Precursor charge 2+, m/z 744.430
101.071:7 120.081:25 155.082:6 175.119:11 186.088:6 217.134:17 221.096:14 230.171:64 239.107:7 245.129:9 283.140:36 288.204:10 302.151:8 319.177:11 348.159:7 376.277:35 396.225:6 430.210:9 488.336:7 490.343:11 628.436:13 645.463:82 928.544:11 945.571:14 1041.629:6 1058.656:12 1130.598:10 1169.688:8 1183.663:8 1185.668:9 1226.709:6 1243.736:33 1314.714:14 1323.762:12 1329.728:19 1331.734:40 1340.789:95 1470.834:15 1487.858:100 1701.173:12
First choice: FPGQLNADLRK(+229.16) (confidence 0.99)
Modified residues: a TMT 6/10/11-plex tag on K11; Bond coverage: 7 of 10; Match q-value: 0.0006; Precursor neutral mass: 1486.845 Da
Annotated peaks: 376.277 -> y1, 645.463 -> y3, 945.571 -> y6, 1058.656 -> y7, 1243.736 -> y9, 1340.789 -> y10, 245.129 -> b2, 302.151 -> b3, 430.210 -> b4, 628.436 -> y3-NH3, 928.544 -> y6-NH3, 1041.629 -> y7-NH3, 1169.688 -> y8-NH3, 1226.709 -> y9-NH3, 1323.762 -> y10-NH3, 217.134 -> a2, 1487.858 -> p, 155.082 -> PG internal, 186.088 -> GQ internal, 283.140 -> PGQ internal, 396.225 -> PGQL internal, 101.071 -> Q immonium, 120.081 -> F immonium, 230.171 -> tag ion

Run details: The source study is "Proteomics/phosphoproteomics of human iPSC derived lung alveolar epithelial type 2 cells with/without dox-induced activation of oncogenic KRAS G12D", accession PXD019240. The sample comes from Homo sapiens. Recorded for this sample: strain: iPSC line with NKX2-1 GFP and SFTPC tdTomato reporters; material: iPSC-derived alveolar epithelial type 2 cells; genotype: doxycycline-inducible KRAS G12D in AAVS1; extract: whole proteome; tmt mix: doxycycline vs vehicle. Protease for the digest: trypsin. Note that the instrument was Q Exactive HF-X. The peak lists were processed by MaxQuant, which moves fragments of known charge to their 1+ m/z.